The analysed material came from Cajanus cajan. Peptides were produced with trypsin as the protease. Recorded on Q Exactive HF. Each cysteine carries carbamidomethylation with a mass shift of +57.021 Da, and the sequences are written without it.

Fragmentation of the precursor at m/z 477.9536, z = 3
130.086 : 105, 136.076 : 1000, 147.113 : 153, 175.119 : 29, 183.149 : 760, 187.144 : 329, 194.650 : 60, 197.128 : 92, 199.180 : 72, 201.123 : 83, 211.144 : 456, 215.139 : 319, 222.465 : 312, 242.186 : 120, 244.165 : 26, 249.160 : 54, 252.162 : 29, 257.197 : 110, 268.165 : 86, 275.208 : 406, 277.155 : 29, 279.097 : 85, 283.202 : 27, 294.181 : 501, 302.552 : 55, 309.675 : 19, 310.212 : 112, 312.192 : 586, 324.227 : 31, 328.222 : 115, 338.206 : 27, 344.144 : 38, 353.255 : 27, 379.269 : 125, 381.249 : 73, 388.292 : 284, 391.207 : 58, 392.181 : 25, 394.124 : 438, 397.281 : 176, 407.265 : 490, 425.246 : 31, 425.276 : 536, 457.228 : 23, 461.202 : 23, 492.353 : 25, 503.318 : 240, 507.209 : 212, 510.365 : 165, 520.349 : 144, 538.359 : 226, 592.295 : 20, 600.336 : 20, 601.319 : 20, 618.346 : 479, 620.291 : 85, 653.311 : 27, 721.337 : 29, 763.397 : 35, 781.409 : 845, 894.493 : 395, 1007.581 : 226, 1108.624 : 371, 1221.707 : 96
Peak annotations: y1 = 147.11, y2 = 275.21, y3 = 388.29, y3²⁺ = 194.65, y4 = 503.32, y4²⁺ = 252.16, y5 = 618.35, y5²⁺ = 309.68, y6 = 781.41, y6²⁺ = 391.21, y7 = 894.49, y8 = 1007.58, y9 = 1108.62, y10 = 1221.71, b2 = 211.14, b3 = 324.23, b4 = 425.28, b5 = 538.36, y1-NH3 = 130.09, y2-H2O = 257.20, y5-H2O = 600.34, y5-NH3 = 601.32, y6-H2O = 763.40, b4-H2O = 407.27, b5-H2O = 520.35, a2 = 183.15, a4 = 397.28, a5 = 510.37, LT-CO internal = 187.14, LT-H2O internal = 197.13, LT internal = 215.14, IK internal = 242.19, IY-CO internal = 249.16, IY internal = 277.16, YD internal = 279.10, PLT-H2O internal = 294.18, LTL-H2O internal = 310.21, PLT internal = 312.19, LTL internal = 328.22, DDI internal = 344.14, IYD internal = 392.18, YDD internal = 394.12, IYDD internal = 507.21, imm(Y) = 136.08
Matches: {"IPLTLIYDDIKK": 0.99}
PTMs: none
Molecular formula: C68H114N14O19
Error: +0.4 ppm
Explained intensity: 90%
Backbone bonds with an ion: 10 of 11
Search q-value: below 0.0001
Source protein: Desiccation protectant protein Lea14 isogeny (KK1_047339, A0A151QP34)
Position in protein: 122-133
Taxon: Cajanus cajan
Order taken from the database: I1-P2